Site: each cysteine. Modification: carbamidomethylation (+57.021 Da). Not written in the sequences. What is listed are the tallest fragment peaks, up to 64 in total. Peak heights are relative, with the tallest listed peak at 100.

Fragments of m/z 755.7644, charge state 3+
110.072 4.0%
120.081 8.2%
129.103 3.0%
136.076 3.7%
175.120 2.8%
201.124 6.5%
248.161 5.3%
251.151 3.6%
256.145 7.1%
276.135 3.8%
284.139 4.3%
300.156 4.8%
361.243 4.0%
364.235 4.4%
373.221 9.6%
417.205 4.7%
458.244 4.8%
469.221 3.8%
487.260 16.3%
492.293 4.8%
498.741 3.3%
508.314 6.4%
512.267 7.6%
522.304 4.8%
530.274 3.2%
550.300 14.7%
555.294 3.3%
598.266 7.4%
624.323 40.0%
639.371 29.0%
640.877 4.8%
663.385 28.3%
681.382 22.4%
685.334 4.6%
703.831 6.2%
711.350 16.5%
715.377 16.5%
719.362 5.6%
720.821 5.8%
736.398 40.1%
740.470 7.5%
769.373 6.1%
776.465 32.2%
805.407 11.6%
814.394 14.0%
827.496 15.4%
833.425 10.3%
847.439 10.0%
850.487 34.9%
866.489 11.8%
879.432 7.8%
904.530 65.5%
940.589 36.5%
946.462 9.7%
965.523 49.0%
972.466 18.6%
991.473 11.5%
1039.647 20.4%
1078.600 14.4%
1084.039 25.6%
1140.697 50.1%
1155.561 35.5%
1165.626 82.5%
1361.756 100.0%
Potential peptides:
1. DALLHLLQPVSLDLLHNPTR (99%)
Calculated monoisotopic mass: 2264.2641 Da; Error: +3.2 ppm; Bonds covered: 13 of 19; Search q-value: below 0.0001; Taxon: Toxoplasma gondii
Assigned peaks: y1 = 175.120; y3 = 373.221; y4 = 487.260; y5 = 624.323; y7 = 850.487; y8 = 965.523; y9 = 1078.600; y10 = 1165.626; y12 = 1361.756; y12++ = 681.382; b3 = 300.156; b5 = 550.300; b6 = 663.385; b7 = 776.465; b8 = 904.530; y13-H2O++ = 736.398; b9-H2O++ = 492.293; a5 = 522.304; int(SL) = 201.124; int(LH) = 251.151; int(LLH) = 364.235; imm(H) = 110.072

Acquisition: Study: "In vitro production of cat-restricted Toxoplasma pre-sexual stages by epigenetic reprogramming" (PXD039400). Organisms in this study: Homo sapiens and Toxoplasma gondii RH. The sample: strain: RH AP2XII-1 mAID / AP2XI-2 mAID; material: infected human foreskin fibroblast cells; genotype: AP2XII-1 and AP2XI-2 conditional double knockdown (auxin-inducible degron); treatment: indole-3-acetic acid (AP2 depletion); time: 48 h; medium: DMEM with 10% fetal bovine serum. Proteins were cut into peptides with trypsin. Mass spectrometer used: Q Exactive HF.